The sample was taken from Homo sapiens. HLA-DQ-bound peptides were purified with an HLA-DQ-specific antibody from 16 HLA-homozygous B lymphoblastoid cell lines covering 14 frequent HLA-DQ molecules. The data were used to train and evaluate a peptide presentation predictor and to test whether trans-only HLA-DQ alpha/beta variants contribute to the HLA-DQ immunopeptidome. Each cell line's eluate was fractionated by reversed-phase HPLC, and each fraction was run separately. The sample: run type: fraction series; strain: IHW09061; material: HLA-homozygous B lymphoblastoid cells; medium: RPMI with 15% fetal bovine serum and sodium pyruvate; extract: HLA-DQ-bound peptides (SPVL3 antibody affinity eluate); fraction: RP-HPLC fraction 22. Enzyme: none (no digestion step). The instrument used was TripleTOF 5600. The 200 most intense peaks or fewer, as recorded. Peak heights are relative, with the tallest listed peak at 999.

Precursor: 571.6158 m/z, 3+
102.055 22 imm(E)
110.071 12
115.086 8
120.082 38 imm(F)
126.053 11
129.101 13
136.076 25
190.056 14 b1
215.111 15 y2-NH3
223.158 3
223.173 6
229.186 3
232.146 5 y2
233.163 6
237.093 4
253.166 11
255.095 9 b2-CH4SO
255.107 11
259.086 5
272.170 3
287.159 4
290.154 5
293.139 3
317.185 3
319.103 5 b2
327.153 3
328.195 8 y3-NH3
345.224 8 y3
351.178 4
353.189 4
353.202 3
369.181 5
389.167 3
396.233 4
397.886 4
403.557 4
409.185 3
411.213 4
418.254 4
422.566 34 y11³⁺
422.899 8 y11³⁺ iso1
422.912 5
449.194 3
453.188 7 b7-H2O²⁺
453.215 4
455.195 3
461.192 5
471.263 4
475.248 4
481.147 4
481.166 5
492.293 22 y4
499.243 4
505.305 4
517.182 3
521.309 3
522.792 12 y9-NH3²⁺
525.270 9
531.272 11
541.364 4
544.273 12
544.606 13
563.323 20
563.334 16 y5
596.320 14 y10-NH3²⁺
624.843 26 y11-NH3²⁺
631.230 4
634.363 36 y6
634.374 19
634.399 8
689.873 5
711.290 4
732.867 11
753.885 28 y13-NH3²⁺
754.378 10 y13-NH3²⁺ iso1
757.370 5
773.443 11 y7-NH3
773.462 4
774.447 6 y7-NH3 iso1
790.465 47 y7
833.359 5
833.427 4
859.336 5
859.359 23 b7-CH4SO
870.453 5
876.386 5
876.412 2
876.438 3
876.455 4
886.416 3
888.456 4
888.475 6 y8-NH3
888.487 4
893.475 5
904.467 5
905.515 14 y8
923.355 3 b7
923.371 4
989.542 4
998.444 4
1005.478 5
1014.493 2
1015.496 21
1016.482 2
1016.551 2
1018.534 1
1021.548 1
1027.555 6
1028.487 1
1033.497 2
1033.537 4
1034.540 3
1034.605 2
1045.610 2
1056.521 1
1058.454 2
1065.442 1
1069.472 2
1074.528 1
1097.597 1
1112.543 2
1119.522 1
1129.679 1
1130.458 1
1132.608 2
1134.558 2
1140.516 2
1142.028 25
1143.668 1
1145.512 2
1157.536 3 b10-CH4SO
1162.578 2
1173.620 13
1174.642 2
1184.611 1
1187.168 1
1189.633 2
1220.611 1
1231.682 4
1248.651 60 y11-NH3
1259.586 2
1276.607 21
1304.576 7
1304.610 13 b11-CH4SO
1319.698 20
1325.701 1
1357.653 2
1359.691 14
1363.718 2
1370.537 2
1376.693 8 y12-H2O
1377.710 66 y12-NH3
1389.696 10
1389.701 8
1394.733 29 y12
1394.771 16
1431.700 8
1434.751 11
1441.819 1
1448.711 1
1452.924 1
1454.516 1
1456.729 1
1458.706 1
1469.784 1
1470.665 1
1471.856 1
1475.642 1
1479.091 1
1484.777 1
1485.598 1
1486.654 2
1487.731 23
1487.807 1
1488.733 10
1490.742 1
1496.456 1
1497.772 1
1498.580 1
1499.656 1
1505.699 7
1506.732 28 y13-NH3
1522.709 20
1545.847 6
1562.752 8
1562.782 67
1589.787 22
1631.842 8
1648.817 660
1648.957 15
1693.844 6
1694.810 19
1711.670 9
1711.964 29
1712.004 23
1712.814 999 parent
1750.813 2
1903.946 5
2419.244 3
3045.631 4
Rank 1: [Acetyl]-M[Oxidation]EEGFRDRAAFIRG (secure)
Mods: acetylation on the N-terminus and oxidation on M1
Molecular formula: C73H113N23O23S
Monoisotopic mass: 1711.8100 Da
Precursor mass error: +9.1 ppm
Intensity explained: 50%
Bond coverage: 10 of 13
Protein match: Synaptic vesicle glycoprotein 2A (SV2A, Q7L0J3)
Protein positions: 1-14
Taxon: Homo sapiens
Stretches of unproven order: G4-R6, R13-G14